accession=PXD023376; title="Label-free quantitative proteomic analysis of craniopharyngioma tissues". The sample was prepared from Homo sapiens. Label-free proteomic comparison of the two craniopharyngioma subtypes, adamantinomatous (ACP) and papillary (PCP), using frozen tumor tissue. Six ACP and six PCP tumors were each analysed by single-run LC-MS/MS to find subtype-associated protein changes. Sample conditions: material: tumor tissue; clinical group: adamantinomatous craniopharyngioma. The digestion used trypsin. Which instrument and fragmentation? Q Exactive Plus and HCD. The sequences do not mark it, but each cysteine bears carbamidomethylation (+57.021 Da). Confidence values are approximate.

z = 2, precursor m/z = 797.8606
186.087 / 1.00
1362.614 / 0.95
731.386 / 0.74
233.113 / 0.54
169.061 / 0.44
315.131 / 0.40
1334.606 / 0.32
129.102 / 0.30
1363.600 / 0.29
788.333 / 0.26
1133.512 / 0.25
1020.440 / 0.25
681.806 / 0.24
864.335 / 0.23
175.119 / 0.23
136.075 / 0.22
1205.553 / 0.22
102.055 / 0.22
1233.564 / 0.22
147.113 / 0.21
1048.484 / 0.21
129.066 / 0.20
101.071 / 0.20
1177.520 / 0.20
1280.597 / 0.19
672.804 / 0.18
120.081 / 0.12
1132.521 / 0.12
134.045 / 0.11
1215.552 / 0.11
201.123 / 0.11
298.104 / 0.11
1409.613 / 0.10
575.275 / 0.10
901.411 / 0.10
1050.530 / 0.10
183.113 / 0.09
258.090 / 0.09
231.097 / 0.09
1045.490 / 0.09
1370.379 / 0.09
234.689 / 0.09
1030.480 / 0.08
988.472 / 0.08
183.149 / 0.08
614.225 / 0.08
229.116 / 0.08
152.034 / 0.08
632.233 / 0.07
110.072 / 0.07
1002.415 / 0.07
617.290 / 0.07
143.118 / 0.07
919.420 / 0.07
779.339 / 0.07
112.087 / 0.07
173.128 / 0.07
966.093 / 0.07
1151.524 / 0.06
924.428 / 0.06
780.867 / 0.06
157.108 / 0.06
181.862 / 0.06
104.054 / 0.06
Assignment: GQEFLRPCGSTEVD (0.99)
Mods: only the fixed ones
Formula: C66H103N19O25S
Calculated monoisotopic mass: 1593.7093 Da
Error: -1.7 ppm
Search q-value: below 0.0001
Protein: Prolyl 4-hydroxylase subunit alpha-2 (P4HA2, O15460)
Organism: Homo sapiens
Observed mass: 1593.707 Da
Stretches of unproven order: G1-Q2, P7-C8
Peak labels:
101.071,Q immonium
102.055,E immonium
112.087,R-NH3 immonium
120.081,F immonium
134.045,y1
169.061,b2-NH3
186.087,b2
201.123,int. EV-CO
229.116,int. EV
231.097,int. TE
233.113,y2
258.090,int. PC
298.104,b3-NH3
315.131,b3
575.275,b5
617.290,b11²⁺
632.233,int. PCGSTE
672.804,b12-H2O²⁺
681.806,b12²⁺
731.386,b6
864.335,y8
988.472,b8
1002.415,y9-H2O
1020.440,y9
1045.490,b9
1132.521,b10
1133.512,y10
1215.552,b11-H2O
1233.564,b11
1280.597,y11
1362.614,b12
1409.613,y12